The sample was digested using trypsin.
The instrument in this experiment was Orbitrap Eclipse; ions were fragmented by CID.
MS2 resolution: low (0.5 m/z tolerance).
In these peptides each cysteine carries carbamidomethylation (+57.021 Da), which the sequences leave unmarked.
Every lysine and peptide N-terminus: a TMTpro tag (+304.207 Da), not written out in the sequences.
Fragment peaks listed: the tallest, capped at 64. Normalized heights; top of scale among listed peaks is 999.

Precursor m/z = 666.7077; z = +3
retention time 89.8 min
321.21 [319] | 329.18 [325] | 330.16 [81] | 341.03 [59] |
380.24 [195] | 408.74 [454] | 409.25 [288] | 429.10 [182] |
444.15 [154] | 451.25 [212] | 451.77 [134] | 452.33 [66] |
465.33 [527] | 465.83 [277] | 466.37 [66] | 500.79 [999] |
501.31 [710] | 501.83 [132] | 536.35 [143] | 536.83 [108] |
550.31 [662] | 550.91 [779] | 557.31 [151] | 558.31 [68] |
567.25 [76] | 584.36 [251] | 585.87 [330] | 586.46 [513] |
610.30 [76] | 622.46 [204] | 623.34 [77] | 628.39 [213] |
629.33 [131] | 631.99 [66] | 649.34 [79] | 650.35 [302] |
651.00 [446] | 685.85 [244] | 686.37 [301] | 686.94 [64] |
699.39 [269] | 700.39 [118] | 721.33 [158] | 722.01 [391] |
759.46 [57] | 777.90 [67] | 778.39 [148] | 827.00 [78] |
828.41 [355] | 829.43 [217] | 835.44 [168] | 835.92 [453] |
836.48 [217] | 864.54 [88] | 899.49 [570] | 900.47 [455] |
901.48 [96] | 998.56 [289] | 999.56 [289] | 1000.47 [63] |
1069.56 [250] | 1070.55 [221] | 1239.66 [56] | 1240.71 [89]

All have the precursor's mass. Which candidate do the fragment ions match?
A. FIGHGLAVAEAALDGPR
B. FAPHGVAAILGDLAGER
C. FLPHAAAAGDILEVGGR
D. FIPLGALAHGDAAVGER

FIGHGLAVAEAALDGPR, listed as A.

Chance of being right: 0.99
Assigned peaks: y3 at 329.18, b4^2+ at 380.24, b5^2+ at 408.74, y4 at 444.15, b1 at 452.33, b6^2+ at 465.33, b7^2+ at 500.79, b8^2+ at 550.31, y5 at 557.31, y5 isotope at 558.31, b9^2+ at 585.87, y6-H2O at 610.30, b3 at 622.46, b3 isotope at 623.34, y6 at 628.39, b10^2+ at 650.35, b11^2+ at 686.37, y7 at 699.39, y7 isotope at 700.39, b12^2+ at 721.33, b4 at 759.46, b13^2+ at 778.39, y8 at 828.41, y8 isotope at 829.43, b14^2+ at 835.92, y9 at 899.49, y10 at 998.56, y11 at 1069.56, y13 at 1239.66